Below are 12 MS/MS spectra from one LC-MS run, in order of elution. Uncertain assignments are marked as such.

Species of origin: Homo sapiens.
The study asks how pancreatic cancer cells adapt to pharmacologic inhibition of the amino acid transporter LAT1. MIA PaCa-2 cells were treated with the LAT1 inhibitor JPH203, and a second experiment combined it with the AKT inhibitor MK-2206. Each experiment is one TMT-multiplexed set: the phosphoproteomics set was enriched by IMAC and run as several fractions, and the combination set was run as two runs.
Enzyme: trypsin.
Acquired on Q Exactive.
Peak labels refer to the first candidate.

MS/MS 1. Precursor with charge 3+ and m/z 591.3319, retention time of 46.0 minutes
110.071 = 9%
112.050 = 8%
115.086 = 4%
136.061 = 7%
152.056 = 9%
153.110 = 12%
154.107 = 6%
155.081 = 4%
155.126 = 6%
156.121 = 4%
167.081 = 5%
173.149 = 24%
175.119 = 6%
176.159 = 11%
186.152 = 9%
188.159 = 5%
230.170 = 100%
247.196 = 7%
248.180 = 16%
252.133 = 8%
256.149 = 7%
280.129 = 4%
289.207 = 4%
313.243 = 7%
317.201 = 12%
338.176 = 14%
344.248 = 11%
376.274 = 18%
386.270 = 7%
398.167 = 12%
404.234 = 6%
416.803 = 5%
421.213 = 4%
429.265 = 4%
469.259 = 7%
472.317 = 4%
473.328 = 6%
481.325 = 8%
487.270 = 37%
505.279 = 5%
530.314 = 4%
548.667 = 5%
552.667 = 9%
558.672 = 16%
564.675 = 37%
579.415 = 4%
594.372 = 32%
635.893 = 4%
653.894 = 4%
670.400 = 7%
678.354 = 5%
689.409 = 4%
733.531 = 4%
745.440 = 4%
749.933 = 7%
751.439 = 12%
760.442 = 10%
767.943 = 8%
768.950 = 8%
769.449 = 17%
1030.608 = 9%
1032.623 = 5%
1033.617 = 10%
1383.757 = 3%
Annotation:
- 376.274: y1 +K[TMT6plex]
- 733.531: y2 +K[TMT6plex]
- 416.803: y3^2 +V
- 481.325: y4^2 +E
- 594.372: y6^2 +PE
- 317.201: b1 +[TMT6plex]-S
- 404.234: b2 +S
- 472.317: y4-18^2
- 635.893: y7-98^2
- 487.270: b3-98
- 289.207: a1
- 558.672: prec-98^3
- 230.170: intact tag
Possible sequences: {"[TMT6plex]-SST[Phospho]PEEVK[TMT6plex]K[TMT6plex]": "99%"}
Modifications: a TMT 6/10/11-plex tag on the N-terminus, phosphorylation on T3, a TMT 6/10/11-plex tag on K8 and a TMT 6/10/11-plex tag on K9 | Calculated mass: 1770.9737 Da | Precursor mass error: +0.1 ppm | Organism: Homo sapiens | Neutral mass: 1770.974 Da

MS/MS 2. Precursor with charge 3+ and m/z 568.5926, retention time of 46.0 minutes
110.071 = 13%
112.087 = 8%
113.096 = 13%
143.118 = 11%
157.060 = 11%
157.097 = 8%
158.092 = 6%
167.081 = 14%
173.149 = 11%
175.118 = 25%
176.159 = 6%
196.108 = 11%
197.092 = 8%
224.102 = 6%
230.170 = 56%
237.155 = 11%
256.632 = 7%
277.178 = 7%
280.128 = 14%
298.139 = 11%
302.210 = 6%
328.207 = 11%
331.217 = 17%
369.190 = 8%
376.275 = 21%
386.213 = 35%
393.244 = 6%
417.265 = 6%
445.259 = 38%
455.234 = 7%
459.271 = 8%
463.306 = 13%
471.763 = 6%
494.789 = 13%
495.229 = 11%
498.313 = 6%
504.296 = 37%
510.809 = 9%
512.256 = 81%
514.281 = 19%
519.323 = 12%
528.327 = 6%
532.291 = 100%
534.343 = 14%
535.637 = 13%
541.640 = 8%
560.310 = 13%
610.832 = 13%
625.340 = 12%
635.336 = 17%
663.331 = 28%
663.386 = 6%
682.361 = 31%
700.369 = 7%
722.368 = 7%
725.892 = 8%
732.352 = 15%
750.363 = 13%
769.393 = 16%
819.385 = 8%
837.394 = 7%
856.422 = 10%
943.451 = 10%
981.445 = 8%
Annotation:
- 175.118: y1 +R
- 386.213: y3 +PN
- 331.217: b1 +[TMT6plex]-T
- 445.259: b2 +N
- 532.291: b3 +S
- 663.331: b4 +M
- 750.363: b5 +S
- 837.394: b6 +S
- 981.445: b8 +SG
- 158.092: y1-17
- 369.190: y3-17
- 455.234: y4-98
- 512.256: y5-98
- 256.632: y5-98^2
- 625.340: y6-98
- 682.361: y7-98
- 769.393: y8-98
- 856.422: y9-98
- 943.451: y10-98
- 514.281: b3-18
- 732.352: b5-18
- 819.385: b6-18
- 417.265: a2
- 504.296: a3
- 635.336: a4
- 722.368: a5
- 112.087: immonium R-17
- 230.170: intact tag
Possible sequences: {"[TMT6plex]-TNSMSSSGLGS[Phospho]PNR": "99%"}
Modifications: a TMT 6/10/11-plex tag on the N-terminus and phosphorylation on S11 | Calculated mass: 1702.7549 Da | Precursor mass error: +0.7 ppm | Organism: Homo sapiens | Neutral mass: 1702.756 Da

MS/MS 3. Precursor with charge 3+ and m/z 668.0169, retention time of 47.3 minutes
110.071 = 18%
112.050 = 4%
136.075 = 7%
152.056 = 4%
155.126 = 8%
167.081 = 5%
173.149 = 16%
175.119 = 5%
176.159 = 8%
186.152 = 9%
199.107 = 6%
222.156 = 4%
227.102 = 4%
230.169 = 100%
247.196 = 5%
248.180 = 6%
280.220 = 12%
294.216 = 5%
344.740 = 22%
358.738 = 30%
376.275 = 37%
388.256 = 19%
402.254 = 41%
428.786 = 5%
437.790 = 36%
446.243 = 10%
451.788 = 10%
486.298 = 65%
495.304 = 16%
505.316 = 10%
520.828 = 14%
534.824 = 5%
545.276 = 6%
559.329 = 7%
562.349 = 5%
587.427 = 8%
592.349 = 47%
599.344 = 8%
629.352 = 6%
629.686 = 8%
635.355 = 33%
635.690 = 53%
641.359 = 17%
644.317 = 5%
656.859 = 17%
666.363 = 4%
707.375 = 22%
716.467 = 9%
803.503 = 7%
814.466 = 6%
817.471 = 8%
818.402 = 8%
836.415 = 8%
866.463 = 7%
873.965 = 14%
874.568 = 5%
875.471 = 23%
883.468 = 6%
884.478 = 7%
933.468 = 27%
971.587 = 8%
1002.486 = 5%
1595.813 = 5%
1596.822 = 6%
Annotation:
- 376.275: y1 +K[TMT6plex]
- 505.316: y2 +E
- 592.349: y3 +S
- 707.375: y4 +D
- 836.415: y5 +E
- 933.468: y6 +P
- 587.427: b1 +[TMT6plex]-K[TMT6plex]
- 294.216: b1^2
- 716.467: b2 +E
- 358.738: b2^2
- 803.503: b3 +S
- 402.254: b3^2
- 451.788: b4^2 +V
- 818.402: y5-18
- 1002.486: y7-98
- 971.587: b5-98
- 486.298: b5-98^2
- 534.824: b6-98^2
- 599.344: b7-98^2
- 656.859: b8-98^2
- 635.355: prec-98^3
- 199.107: int PE-28
- 227.102: int PE
- 230.169: intact tag
- 635.690: prec-98^3 iso1
Possible sequences: {"[TMT6plex]-K[TMT6plex]ESVS[Phospho]PEDSEK[TMT6plex]": "99%"}
Modifications: a TMT 6/10/11-plex tag on the N-terminus, a TMT 6/10/11-plex tag on K1, phosphorylation on S5 and a TMT 6/10/11-plex tag on K11 | Calculated mass: 2001.0276 Da | Precursor mass error: +0.6 ppm | Organism: Homo sapiens | Neutral mass: 2001.029 Da

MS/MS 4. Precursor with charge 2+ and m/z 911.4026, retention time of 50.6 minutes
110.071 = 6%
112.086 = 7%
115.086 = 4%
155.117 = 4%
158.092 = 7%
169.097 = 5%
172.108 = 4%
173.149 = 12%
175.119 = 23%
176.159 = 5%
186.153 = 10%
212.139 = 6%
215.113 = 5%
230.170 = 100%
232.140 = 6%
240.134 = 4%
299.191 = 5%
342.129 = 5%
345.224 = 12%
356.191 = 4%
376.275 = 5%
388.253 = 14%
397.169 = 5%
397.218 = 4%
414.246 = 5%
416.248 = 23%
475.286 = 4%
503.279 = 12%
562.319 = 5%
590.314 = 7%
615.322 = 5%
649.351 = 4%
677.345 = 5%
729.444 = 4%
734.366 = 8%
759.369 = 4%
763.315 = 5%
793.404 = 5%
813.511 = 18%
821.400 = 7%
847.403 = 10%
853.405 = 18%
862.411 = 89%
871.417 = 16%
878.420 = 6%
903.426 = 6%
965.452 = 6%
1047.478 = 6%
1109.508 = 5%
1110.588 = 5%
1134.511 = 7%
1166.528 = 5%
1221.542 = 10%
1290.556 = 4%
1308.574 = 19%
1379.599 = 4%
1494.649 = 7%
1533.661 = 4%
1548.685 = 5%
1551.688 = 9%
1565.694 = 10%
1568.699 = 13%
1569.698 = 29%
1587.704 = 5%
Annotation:
- 175.119: y1 +R
- 232.140: y2 +G
- 345.224: y3 +L
- 416.248: b1 +[TMT6plex]-W
- 503.279: b2 +S
- 590.314: b3 +S
- 677.345: b4 +S
- 734.366: b5 +G
- 821.400: b6 +S
- 878.420: b7 +G
- 965.452: b8 +S
- 1109.508: b10 +GS
- 1166.528: b11 +G
- 158.092: y1-17
- 215.113: y2-17
- 414.246: y4-98
- 615.322: y7-98
- 759.369: y9-98
- 903.426: y11-98
- 1047.478: y13-98
- 1134.511: y14-98
- 1221.542: y15-98
- 1308.574: y16-98
- 1379.599: b14-98
- 388.253: a1
- 475.286: a2
- 562.319: a3
- 649.351: a4
- 793.404: a6
- 862.411: prec-98^2
- 112.086: immonium R-17
- 230.170: intact tag
Possible sequences: {"[TMT6plex]-WSSSGSGSGSGSGS[Phospho]LGR": "90%", "[TMT6plex]-WSSSGSGSGSGS[Phospho]GSLGR": "5%"}
The peaks do not settle the modification site.
Modifications: a TMT 6/10/11-plex tag on the N-terminus and phosphorylation on S14 | Calculated mass: 1820.7893 Da | Precursor mass error: +0.7 ppm | Organism: Homo sapiens | Neutral mass: 1820.791 Da

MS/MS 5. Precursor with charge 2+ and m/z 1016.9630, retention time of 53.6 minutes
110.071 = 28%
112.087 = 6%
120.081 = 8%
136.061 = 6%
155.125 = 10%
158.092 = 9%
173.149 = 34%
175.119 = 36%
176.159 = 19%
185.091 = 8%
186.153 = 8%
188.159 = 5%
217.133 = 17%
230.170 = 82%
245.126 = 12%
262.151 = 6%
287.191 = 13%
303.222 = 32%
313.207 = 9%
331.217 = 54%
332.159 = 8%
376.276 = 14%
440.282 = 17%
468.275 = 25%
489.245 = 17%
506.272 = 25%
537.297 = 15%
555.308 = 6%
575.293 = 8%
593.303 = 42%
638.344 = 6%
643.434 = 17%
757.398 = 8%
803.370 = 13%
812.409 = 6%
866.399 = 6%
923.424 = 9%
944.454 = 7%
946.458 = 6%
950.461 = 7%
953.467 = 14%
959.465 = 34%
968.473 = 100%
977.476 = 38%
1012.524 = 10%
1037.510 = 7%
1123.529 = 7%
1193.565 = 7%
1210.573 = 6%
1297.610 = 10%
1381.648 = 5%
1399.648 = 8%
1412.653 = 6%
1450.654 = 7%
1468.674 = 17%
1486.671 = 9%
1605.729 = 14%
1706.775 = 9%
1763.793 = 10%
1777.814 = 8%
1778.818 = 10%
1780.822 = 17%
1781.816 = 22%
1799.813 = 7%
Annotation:
- 175.119: y1 +R
- 262.151: y2 +S
- 506.272: y4 +PF
- 593.303: y5 +S
- 866.399: y8 +SGE
- 923.424: y9 +G
- 1123.529: y11 +SL
- 1210.573: y12 +S
- 1297.610: y13 +S
- 331.217: b1 +[TMT6plex]-T
- 468.275: b2 +H
- 555.308: b3 +S
- 158.092: y1-17
- 245.126: y2-17
- 489.245: y4-17
- 575.293: y5-18
- 537.297: b3-18
- 638.344: b4-98
- 812.409: b6-98
- 1012.524: b8-98
- 303.222: a1
- 440.282: a2
- 332.159: int SPF
- 110.071: immonium H
- 112.087: immonium R-17
- 120.081: immonium F
- 230.170: intact tag
Possible sequences: {"[TMT6plex]-THST[Phospho]SSSLGSGESPFSR": "80%", "[TMT6plex]-THS[Phospho]TSSSLGSGESPFSR": "10%", "[TMT6plex]-THSTS[Phospho]SSLGSGESPFSR": "5%"}
The peaks do not settle the modification site.
Organism: Homo sapiens | Neutral mass: 2031.911 Da

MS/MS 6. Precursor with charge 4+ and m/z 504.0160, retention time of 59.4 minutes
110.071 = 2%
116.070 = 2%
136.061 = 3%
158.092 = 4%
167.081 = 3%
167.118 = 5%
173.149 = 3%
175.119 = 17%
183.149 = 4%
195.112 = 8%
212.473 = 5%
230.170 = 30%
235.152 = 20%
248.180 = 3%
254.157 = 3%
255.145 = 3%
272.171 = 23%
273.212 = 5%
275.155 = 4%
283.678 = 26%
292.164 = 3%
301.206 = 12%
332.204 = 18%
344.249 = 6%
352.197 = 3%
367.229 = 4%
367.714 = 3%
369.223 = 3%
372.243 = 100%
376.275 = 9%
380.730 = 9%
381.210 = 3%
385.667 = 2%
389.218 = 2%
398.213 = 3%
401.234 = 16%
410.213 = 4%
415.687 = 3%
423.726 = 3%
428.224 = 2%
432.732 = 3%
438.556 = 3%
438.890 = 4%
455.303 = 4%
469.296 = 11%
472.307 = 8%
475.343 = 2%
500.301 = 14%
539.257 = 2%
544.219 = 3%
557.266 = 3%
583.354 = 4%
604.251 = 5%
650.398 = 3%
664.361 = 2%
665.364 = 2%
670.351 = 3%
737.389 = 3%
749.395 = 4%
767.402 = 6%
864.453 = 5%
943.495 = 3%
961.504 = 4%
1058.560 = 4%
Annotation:
- 175.119: y1 +R
- 272.171: y2 +P
- 301.206: b1 +[TMT6plex]-A
- 372.243: b2 +A
- 469.296: b3 +P
- 158.092: y1-17
- 255.145: y2-17
- 428.224: y4-98
- 557.266: y5-98
- 670.351: y6-98
- 767.402: y7-98
- 864.453: y8-98
- 432.732: y8-98^2
- 961.504: y9-98
- 1058.560: y10-98
- 273.212: a1
- 344.249: a2
- 167.118: int PP-28
- 195.112: int PP
- 292.164: int PPP
- 389.218: int PPPP
- 230.170: intact tag
Possible sequences: {"[TMT6plex]-AAPPPPPPPPPLESS[Phospho]PR": "85%", "[TMT6plex]-AAPPPPPPPPPLES[Phospho]SPR": "15%"}
The peaks do not settle the modification site.
Modifications: a TMT 6/10/11-plex tag on the N-terminus and phosphorylation on S15 | Calculated mass: 2012.0335 Da | Precursor mass error: +0.7 ppm | Organism: Homo sapiens | Neutral mass: 2012.035 Da

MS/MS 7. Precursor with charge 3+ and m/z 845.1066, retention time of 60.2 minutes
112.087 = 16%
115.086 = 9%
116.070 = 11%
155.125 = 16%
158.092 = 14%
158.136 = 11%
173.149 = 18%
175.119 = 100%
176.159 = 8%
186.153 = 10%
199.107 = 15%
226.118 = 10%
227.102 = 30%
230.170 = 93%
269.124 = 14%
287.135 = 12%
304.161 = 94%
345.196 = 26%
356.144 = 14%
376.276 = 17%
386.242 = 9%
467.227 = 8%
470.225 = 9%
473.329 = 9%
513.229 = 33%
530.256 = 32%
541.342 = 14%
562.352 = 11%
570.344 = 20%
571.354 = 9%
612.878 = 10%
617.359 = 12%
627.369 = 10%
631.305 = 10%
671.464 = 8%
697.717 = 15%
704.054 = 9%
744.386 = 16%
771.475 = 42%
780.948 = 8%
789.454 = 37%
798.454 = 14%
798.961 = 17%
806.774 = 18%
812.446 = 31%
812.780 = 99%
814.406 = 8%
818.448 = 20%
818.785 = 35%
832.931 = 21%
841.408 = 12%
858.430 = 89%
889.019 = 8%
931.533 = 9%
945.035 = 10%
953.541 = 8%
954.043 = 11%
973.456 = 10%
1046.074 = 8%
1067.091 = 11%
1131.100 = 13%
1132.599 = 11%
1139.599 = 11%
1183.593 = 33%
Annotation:
- 175.119: y1 +R
- 304.161: y2 +E
- 530.256: y4 +PE
- 631.305: y5 +T
- 744.386: y6 +L
- 858.430: y7 +N
- 973.456: y8 +D
- 1183.593: y10 +PI
- 832.931: y14^2
- 345.196: b1 +[TMT6plex]-D
- 158.092: y1-17
- 287.135: y2-17
- 513.229: y4-17
- 841.408: y7-17
- 1046.074: y16-98^2
- 771.475: b3-98
- 386.242: b3-98^2
- 562.352: b6-98^2
- 789.454: b10-98^2
- 953.541: b13-98^2
- 1131.100: b16-98^2
- 812.446: prec-98^3
- 199.107: int TP
- 227.102: int EP
- 356.144: int PEE
- 112.087: immonium R-17
- 230.170: intact tag
- 954.043: b13-98^2 iso1
Possible sequences: {"[TMT6plex]-DK[TMT6plex]S[Phospho]PVREPIDNLTPEER": "99%"}
Modifications: a TMT 6/10/11-plex tag on the N-terminus, a TMT 6/10/11-plex tag on K2 and phosphorylation on S3 | Calculated mass: 2532.2991 Da | Precursor mass error: -0.4 ppm | Organism: Homo sapiens | Neutral mass: 2532.298 Da

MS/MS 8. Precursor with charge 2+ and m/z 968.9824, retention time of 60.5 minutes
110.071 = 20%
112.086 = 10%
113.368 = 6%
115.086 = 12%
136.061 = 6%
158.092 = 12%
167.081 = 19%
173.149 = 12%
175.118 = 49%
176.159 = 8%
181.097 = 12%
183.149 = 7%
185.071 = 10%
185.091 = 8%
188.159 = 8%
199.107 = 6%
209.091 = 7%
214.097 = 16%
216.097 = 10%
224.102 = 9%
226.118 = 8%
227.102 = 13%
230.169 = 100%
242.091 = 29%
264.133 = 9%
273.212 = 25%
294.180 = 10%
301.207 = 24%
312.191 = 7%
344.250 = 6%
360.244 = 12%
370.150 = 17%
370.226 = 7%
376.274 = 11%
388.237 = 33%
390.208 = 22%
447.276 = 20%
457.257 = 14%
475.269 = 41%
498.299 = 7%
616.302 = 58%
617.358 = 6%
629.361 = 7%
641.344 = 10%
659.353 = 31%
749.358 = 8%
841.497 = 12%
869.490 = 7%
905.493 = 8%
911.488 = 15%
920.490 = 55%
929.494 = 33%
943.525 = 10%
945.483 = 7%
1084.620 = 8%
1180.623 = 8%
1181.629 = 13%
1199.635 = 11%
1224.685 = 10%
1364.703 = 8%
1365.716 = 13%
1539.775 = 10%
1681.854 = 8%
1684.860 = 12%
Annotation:
- 175.118: y1 +R
- 390.208: y3 +SQ
- 616.302: y5 +PE
- 301.207: b1 +[TMT6plex]-A
- 388.237: b2 +S
- 475.269: b3 +S
- 659.353: b5 +PS
- 869.490: b7 +PL
- 158.092: y1-17
- 1180.623: y11-98
- 1364.703: y13-98
- 370.226: b2-18
- 457.257: b3-18
- 641.344: b5-18
- 273.212: a1
- 360.244: a2
- 447.276: a3
- 841.497: a7
- 294.180: int PLT-18
- 312.191: int PLT
- 112.086: immonium R-17
- 230.169: intact tag
- 1365.716: y13-98 iso1
Possible sequences: {"[TMT6plex]-ASSPSPLTIGT[Phospho]PESQR": "75%", "[TMT6plex]-ASSPSPLT[Phospho]IGTPESQR": "25%"}
The peaks do not settle the modification site.
Organism: Homo sapiens | Neutral mass: 1935.950 Da

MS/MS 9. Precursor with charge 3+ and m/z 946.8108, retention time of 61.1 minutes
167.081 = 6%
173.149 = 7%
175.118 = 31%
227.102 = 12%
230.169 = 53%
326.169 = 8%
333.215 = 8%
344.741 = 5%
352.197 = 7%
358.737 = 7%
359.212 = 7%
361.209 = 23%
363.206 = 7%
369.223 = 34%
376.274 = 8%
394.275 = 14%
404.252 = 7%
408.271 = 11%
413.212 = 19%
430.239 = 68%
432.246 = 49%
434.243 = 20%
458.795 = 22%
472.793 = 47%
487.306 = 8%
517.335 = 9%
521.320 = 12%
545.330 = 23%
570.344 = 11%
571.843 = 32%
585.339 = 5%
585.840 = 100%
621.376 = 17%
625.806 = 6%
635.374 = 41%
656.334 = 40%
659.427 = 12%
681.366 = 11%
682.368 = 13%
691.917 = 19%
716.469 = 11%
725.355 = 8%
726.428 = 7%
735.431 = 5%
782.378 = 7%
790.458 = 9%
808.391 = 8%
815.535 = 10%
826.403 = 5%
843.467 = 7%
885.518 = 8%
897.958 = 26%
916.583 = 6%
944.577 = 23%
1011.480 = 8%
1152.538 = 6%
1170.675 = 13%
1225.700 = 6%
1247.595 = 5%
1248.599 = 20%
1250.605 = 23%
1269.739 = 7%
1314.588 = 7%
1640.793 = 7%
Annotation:
- 175.118: y1 +R
- 430.239: y4 +PGT
- 656.334: y6 +PE
- 359.212: b1 +[TMT6plex]-E
- 716.469: b2 +K[TMT6plex]
- 358.737: b2^2
- 815.535: b3 +V
- 408.271: b3^2
- 944.577: b4 +E
- 472.793: b4^2
- 521.320: b5^2 +P
- 1170.675: b6 +E
- 585.840: b6^2
- 1269.739: b7 +V
- 635.374: b7^2
- 691.917: b8^2 +L
- 735.431: b9^2 +S
- 843.467: b11^2 +TD
- 413.212: y4-17
- 725.355: y7-98
- 826.403: y8-98
- 726.428: b9-18^2
- 916.583: a4
- 227.102: int EP
- 326.169: int VEP
- 230.169: intact tag
Possible sequences: {"[TMT6plex]-EK[TMT6plex]VEPEVLSTDTQTS[Phospho]PEPGTR": "95%"}
Modifications: a TMT 6/10/11-plex tag on the N-terminus, a TMT 6/10/11-plex tag on K2 and phosphorylation on S15 | Calculated mass: 2837.4101 Da | Precursor mass error: +0.2 ppm | Organism: Homo sapiens | Neutral mass: 2837.411 Da

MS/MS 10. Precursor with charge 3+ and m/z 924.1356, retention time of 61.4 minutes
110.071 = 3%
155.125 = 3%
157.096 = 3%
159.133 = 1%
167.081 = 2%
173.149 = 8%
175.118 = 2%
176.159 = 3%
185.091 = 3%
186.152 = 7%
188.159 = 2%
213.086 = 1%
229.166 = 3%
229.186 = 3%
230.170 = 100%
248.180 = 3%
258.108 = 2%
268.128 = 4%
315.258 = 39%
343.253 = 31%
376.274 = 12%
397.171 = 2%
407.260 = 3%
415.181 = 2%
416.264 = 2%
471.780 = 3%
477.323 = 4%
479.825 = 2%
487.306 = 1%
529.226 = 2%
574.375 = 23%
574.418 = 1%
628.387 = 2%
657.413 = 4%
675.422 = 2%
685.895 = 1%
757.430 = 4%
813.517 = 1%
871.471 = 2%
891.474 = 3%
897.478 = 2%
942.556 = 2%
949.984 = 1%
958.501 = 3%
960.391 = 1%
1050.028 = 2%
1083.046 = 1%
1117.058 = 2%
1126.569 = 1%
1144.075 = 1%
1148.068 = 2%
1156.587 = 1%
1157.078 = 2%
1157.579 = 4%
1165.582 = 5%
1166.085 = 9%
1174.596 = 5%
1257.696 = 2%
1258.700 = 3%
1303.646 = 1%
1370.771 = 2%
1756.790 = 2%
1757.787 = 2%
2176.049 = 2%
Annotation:
- 376.274: y1 +K[TMT6plex]
- 477.323: y2 +T
- 574.375: y3 +P
- 343.253: b1 +[TMT6plex]-I
- 628.387: b4 +PST
- 757.430: b5 +E
- 871.471: b6 +N
- 958.501: b7 +S
- 657.413: y4-98
- 813.517: y5-98
- 407.260: y5-98^2
- 942.556: y6-98
- 471.780: y6-98^2
- 1257.696: y9-98
- 1370.771: y10-98
- 685.895: y10-98^2
- 1117.058: y18-98^2
- 1165.582: y19-98^2
- 1050.028: b17-98^2
- 315.258: a1
- 891.474: prec-98^3
- 157.096: int PS-28
- 167.081: int PS-18
- 185.091: int PS
- 258.108: int QE
- 415.181: int PSTE
- 529.226: int PSTEN
- 230.170: intact tag
- 1166.085: y19-98^2 iso1
- 1258.700: y9-98 iso1
Possible sequences: {"[TMT6plex]-IPSTENSSQEISVEERT[Phospho]PTK[TMT6plex]": "95%"}
Modifications: a TMT 6/10/11-plex tag on the N-terminus, phosphorylation on T17 and a TMT 6/10/11-plex tag on K20 | Calculated mass: 2769.3839 Da | Precursor mass error: +0.4 ppm | Organism: Homo sapiens | Neutral mass: 2769.385 Da

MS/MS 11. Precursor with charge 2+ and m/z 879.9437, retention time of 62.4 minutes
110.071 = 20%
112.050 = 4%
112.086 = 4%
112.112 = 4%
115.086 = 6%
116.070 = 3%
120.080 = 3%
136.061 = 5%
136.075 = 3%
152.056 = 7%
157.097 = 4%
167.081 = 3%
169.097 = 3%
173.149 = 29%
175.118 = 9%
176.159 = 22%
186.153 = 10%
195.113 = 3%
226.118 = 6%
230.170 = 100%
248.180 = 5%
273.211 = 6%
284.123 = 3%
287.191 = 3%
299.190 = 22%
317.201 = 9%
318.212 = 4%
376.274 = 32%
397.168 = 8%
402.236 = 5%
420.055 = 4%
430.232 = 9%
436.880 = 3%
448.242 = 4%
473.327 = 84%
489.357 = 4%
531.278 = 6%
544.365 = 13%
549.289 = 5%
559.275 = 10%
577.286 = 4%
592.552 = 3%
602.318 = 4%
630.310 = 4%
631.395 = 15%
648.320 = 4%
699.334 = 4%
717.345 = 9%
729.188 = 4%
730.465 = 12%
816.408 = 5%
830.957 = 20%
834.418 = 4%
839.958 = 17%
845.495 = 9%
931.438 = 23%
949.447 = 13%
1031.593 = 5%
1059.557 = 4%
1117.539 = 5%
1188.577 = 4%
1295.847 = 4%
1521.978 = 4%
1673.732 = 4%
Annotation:
- 376.274: y1 +K[TMT6plex]
- 473.327: y2 +P
- 544.365: y3 +A
- 631.395: y4 +S
- 730.465: y5 +V
- 845.495: y6 +D
- 317.201: b1 +[TMT6plex]-S
- 448.242: b2 +M
- 577.286: b3 +E
- 648.320: b4 +A
- 430.232: b2-18
- 559.275: b3-18
- 630.310: b4-18
- 717.345: b5-98
- 816.408: b6-98
- 931.438: b7-98
- 1117.539: b9-98
- 1188.577: b10-98
- 549.289: a3
- 830.957: prec-98^2
- 169.097: int AP
- 230.170: intact tag
Possible sequences: {"[TMT6plex]-SMEAS[Phospho]VDVSAPK[TMT6plex]": "70%", "[TMT6plex]-S[Phospho]MEASVDVSAPK[TMT6plex]": "30%"}
The peaks do not settle the modification site.
Organism: Homo sapiens | Neutral mass: 1757.873 Da

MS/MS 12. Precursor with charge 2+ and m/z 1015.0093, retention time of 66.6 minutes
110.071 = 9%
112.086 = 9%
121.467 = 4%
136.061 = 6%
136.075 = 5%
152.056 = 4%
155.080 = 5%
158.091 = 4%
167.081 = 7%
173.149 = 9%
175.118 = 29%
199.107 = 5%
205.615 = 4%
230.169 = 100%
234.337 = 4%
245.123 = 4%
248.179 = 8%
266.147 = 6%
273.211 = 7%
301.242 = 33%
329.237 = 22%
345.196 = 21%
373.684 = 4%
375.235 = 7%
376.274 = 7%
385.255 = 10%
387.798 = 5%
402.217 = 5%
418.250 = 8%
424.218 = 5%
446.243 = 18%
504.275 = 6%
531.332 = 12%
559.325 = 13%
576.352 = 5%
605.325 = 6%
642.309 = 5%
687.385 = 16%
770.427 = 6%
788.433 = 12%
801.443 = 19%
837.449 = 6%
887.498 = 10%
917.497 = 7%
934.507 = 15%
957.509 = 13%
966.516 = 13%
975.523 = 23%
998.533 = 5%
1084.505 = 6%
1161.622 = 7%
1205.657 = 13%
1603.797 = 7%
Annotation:
- 175.118: y1 +R
- 375.235: y3 +IS
- 504.275: y4 +E
- 605.325: y5 +T
- 801.443: y7 +PV
- 345.196: b1 +[TMT6plex]-D
- 446.243: b2 +T
- 559.325: b3 +L
- 687.385: b4 +Q
- 788.433: b5 +T
- 887.498: b6 +V
- 158.091: y1-17
- 245.123: y2-17
- 770.427: b5-18
- 957.509: b7-17
- 418.250: a2
- 531.332: a3
- 112.086: immonium R-17
- 230.169: intact tag
Possible sequences: {"[TMT6plex]-DTLQTVSSS[Phospho]PVTEISR": "60%", "[TMT6plex]-DTLQTVS[Phospho]SSPVTEISR": "25%", "[TMT6plex]-DTLQTVSS[Phospho]SPVTEISR": "10%"}
The peaks do not settle the modification site.
Organism: Homo sapiens | Neutral mass: 2028.004 Da